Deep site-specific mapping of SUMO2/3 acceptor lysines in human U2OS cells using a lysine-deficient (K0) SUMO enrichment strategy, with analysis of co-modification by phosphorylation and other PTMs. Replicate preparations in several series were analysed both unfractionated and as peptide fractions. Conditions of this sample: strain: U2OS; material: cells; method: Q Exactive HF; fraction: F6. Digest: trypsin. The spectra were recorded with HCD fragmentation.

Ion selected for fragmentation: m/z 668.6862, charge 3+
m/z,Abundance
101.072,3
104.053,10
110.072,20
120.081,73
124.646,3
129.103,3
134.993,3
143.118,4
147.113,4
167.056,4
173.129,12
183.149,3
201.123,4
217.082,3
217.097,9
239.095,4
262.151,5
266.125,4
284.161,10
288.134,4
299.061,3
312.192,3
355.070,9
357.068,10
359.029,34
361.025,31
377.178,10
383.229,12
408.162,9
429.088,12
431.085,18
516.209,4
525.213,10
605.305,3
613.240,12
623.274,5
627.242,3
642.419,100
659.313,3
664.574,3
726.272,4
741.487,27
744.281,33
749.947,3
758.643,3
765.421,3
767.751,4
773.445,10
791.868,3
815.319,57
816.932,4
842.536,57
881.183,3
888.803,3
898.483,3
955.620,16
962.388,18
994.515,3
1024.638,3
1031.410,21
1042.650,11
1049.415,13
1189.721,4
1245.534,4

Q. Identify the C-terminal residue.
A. Lysine (K).

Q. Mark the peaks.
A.
y1 147.113
y6 642.419
y7 741.487
y8 842.536
y9 955.620
y10 1042.650
y11 1189.721
b2 266.125
b5 613.240
b6 744.281
b7 815.319
b7(2+) 408.162
b8 962.388
b9 1049.415
b9(2+) 525.213
y1-18 129.103
y10-18 1024.638
b6-18 726.272
b9-18 1031.410
b9-18(2+) 516.209
b11-18 1245.534
b11-18(2+) 623.274
int. SL-28 173.129
int. SL 201.123
int. DT 217.082
int. PTL 312.192
int. PTLA 383.229
Imm-Q 101.072
Imm-M 104.053
Imm-H 110.072
Imm-F 120.081

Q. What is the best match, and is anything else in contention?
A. HQMDTMAFSLTVPTLALK, probability 0.99

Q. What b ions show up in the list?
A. b2, b5, b6, b7, b8 and b9.

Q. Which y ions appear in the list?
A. y1, y6, y7, y8, y9, y10 and y11.